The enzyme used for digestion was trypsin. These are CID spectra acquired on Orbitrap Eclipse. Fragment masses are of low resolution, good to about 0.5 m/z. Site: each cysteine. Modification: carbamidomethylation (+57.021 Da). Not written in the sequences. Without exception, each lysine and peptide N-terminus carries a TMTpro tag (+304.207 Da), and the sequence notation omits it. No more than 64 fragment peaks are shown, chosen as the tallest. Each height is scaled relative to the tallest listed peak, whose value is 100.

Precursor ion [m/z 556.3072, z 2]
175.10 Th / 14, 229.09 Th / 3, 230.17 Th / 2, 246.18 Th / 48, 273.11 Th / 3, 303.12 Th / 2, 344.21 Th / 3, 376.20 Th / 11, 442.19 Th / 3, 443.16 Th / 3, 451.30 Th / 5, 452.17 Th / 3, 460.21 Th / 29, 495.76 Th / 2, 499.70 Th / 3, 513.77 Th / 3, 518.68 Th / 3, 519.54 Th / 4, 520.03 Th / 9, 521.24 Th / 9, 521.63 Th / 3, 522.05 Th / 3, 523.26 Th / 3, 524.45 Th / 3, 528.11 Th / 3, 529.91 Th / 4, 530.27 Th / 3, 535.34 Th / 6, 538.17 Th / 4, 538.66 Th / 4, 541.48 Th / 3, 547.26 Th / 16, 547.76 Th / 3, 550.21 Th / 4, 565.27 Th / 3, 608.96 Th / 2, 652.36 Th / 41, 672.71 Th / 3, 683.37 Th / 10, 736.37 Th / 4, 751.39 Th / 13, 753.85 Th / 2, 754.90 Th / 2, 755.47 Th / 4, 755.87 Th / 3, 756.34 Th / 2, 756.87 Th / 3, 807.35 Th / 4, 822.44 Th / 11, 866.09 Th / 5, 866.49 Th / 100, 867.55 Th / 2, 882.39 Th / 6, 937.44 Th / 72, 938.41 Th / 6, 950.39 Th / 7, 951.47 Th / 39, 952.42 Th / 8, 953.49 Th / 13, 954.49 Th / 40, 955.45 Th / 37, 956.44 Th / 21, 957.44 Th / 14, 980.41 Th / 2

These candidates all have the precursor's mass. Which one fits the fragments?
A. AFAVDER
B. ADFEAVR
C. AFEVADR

C, AFEVADR. b and y ions that find a matching peak: 6 for A, 4 for B and 10 for C.

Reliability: very high
Explained peaks: b6+ = 937.44; b3+ = 652.36; y4+ = 460.21; parent-H2O++ = 547.26; y1+ = 175.10; b4+ = 751.39; b1+ = 376.20; b5+ = 822.44; b6+ M+1 = 938.41; y6+ = 736.37; y3-NH3+ = 344.21; y2-NH3+ = 273.11; b2+ = 523.26; y4-H2O+ = 442.19